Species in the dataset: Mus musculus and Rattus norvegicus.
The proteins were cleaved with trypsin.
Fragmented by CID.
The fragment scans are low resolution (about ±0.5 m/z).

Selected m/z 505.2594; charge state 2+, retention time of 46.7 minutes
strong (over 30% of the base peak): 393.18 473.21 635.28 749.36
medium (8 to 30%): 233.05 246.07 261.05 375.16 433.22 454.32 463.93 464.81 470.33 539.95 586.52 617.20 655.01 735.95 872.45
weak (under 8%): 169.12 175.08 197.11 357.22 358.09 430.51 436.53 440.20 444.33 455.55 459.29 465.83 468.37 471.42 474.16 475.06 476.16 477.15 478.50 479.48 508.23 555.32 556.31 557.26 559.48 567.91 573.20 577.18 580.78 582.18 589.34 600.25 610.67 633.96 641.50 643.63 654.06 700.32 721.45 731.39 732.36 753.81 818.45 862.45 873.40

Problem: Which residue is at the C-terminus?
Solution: R, arginine.

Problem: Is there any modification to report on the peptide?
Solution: Yes; oxidation on M1.

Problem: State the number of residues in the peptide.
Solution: Residues: 8.

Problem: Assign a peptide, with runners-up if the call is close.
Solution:
* M(+15.99)LNELFAR (high, 99%)

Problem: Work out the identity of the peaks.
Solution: y6 (749.36), y3 (393.18), y5 (635.28), a2 (233.05), y2 (246.07), b5 (617.20), b2 (261.05), b3 or y3-H2O (375.16), y6-NH3 (732.36), b5-NH3 (600.25), y1 (175.08), y7 (862.45), y6-H2O (731.39)

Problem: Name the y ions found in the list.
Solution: y1, y2, y3, y5, y6 and y7.

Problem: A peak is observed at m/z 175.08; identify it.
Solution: m/z 175.08 is labelled y1, which refers to the last residue (R), charge 1+.

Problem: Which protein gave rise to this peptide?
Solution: Adenylate cyclase type 8 (Adcy8, P97490, Mus musculus), residues 436 to 443; number of other genes with the same peptide: 1.

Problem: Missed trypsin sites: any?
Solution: None were missed.